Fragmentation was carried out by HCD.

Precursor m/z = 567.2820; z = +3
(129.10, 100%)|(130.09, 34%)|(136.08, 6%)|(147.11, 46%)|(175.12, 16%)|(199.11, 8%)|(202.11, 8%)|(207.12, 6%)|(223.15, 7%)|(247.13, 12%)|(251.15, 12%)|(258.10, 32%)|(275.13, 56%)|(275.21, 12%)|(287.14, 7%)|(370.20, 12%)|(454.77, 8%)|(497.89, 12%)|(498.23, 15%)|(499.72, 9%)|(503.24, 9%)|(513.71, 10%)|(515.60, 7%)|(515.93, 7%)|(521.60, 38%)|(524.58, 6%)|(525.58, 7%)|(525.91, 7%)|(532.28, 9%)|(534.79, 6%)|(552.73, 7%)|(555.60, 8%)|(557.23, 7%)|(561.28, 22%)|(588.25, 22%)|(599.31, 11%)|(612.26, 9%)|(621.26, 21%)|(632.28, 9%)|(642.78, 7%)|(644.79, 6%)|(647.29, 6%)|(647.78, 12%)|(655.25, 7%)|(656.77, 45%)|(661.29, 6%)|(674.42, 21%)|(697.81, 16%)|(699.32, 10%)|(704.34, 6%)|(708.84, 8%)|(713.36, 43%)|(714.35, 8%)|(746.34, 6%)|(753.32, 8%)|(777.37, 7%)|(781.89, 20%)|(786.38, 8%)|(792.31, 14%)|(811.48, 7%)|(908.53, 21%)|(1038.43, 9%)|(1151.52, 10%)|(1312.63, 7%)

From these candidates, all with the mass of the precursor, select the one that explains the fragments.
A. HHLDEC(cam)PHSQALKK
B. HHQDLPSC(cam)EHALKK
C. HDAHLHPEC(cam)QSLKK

It is A, HHLDEC(cam)PHSQALKK. Counting the matched b and y ions gives 20 for A, 9 for B and 5 for C.

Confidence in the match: secure, 99%
Matched peaks:
- y1, 147.11
- y2, 275.21
- y6, 674.42
- y7, 811.48
- y8, 908.53
- y8++, 454.77
- y9++, 534.79
- y10++, 599.31
- y11, 1312.63
- y12++, 713.36
- y13++, 781.89
- y13+++, 521.60
- b2, 275.13
- b4, 503.24
- b5, 632.28
- b6, 792.31
- b8++, 513.71
- b9++, 557.23
- b10++, 621.26
- b11++, 656.77
- b13++, 777.37
- y1-H2O, 129.10
- y1-NH3, 130.09
- b3-H2O, 370.20
- b10-H2O++, 612.26
- b11-H2O++, 647.78
- a2, 247.13
- p-H2O+++, 561.28
- int. HL-CO, 223.15
- int. HL, 251.15
- int. SQA, 287.14